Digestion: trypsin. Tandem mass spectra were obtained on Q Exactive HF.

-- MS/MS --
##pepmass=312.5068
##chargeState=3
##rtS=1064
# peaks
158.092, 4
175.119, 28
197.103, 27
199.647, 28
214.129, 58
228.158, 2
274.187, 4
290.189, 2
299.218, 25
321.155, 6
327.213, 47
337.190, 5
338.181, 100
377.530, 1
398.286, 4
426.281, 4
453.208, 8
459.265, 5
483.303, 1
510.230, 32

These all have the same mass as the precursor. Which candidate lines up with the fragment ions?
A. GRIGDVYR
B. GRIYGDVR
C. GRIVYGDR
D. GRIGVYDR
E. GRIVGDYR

E, peptide GRIVGDYR. b and y ion matches: 4 for A, 4 for B, 5 for C, 5 for D and 8 for E.

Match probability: 0.99
Peaks accounted for:
m/z 175.119: y1
m/z 338.181: y2
m/z 453.208: y3
m/z 510.230: y4
m/z 214.129: b2
m/z 327.213: b3
m/z 426.281: b4
m/z 483.303: b5
m/z 158.092: y1-NH3
m/z 321.155: y2-NH3
m/z 197.103: b2-NH3
m/z 299.218: a3
m/z 398.286: a4